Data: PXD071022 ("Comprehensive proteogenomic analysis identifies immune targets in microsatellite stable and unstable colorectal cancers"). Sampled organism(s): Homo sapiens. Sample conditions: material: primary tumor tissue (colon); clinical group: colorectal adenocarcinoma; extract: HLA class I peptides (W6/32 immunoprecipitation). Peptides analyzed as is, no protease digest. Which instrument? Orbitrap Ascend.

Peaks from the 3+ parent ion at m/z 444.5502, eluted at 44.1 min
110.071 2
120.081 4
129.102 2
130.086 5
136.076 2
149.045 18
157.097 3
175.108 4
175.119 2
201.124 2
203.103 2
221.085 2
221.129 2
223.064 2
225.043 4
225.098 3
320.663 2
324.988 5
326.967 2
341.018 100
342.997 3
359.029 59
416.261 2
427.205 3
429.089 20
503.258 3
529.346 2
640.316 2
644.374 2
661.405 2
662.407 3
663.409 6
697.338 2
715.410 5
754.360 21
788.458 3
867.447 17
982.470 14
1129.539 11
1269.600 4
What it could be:
1. TTFDLGGHEQAR (99%)
Modifications: none | Elemental formula: C56H86N18O20 | Error: +1.6 ppm | Matched intensity: 25% | Bond coverage: 8 of 11 | Organism: Homo sapiens | Neutral mass: 1330.629 Da | Residues whose order the peaks leave open: E9-A11
Matched peaks: 175.12 y1, 503.26 y4, 640.32 y5, 320.66 y5++, 697.34 y6, 754.36 y7, 867.45 y8, 982.47 y9, 1129.54 y10, 203.10 b2, 175.11 a2, 110.07 imm H, 120.08 imm F